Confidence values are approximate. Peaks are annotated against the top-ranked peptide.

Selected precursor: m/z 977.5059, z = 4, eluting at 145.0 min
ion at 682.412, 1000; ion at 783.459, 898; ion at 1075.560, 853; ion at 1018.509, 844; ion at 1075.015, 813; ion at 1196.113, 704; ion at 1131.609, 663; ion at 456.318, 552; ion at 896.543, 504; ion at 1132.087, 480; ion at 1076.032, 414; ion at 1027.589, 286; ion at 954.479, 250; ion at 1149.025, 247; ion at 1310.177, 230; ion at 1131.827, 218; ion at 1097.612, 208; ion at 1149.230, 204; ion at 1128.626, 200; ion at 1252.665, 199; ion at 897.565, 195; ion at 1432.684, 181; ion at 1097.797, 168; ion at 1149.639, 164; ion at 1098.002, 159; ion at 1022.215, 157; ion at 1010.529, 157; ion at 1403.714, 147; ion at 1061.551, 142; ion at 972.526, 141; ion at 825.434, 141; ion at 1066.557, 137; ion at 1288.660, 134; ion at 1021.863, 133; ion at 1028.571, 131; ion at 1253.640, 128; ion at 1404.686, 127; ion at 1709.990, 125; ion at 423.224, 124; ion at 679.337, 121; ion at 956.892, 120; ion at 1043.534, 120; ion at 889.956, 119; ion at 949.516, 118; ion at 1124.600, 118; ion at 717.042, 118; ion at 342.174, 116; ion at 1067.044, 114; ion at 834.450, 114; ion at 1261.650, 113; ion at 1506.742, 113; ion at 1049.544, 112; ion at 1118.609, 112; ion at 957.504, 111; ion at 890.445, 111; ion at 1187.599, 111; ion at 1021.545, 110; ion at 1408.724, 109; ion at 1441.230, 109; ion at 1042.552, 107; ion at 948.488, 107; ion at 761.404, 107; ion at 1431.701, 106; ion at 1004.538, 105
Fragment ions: {"b3": 342.174, "PEPV internal": 423.224, "y4": 456.318, "b16^3": 679.337, "y6": 682.412, "b17^3": 717.042, "b12^2": 761.404, "y7": 783.459, "b13^2": 825.434, "b14^2": 889.956, "y8": 896.543, "b15^2": 954.479, "b16^2": 1018.509, "y9": 1027.589, "b9": 1124.600, "y10": 1128.626, "b18^2": 1131.609, "b19-NH3^2": 1187.599, "b19^2": 1196.113, "b20^2": 1252.665, "b10": 1261.650, "y11": 1288.660, "b21^2": 1310.177, "y12": 1403.714, "b11": 1408.724, "b23-H2O^2": 1431.701}
Shortlist: {"NNIIQAWRQHFIQEEQILEIDC[Carbamidomethyl]TMLTPEPVLK": 0.99}
Molecular formula: C174H276N46O52S2; Calculated mass: 3905.9808 Da; Error: +3.5 ppm; Share of listed intensity explained: 52%; Cleavages seen: 20 of 31; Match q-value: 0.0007; Protein: Glycine--tRNA ligase (Gars1, Q9CZD3); Location: 149-180; Taxon: Mus musculus

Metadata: The sample under study is from Mus musculus. Conditions of this sample: strain: Neuro2a; material: cells; genotype: Pdzd8-V5-TurboID knock-in; treatment: biotin; dose: 50 µM; time: 30 min; medium: DMEM complete; extract: streptavidin-enriched biotinylated peptides. The protease here was trypsin. MS instrument: Q Exactive.